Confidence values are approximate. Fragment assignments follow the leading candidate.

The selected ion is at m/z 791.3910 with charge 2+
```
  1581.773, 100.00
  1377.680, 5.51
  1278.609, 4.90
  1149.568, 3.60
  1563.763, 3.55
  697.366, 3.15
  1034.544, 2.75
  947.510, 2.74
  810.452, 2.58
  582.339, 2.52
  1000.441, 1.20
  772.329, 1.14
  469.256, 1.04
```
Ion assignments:
y3 469.256
y4 582.339
y5 697.366
b7 772.329
y6 810.452
y7 947.510
b9 1000.441
y8 1034.544
y9 1149.568
y10 1278.609
y11 1377.680
prec 1581.773
Assignment: GFVEDSHLDLFFR [99%]
Monoisotopic mass: 1580.7623 Da; Matched intensity: 97%; Cleavages seen: 9 of 12; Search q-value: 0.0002; Observed mass: 1580.767 Da

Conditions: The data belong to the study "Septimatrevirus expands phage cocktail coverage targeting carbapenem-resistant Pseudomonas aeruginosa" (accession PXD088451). The digest was prepared with trypsin. Data acquired on timsTOF HT.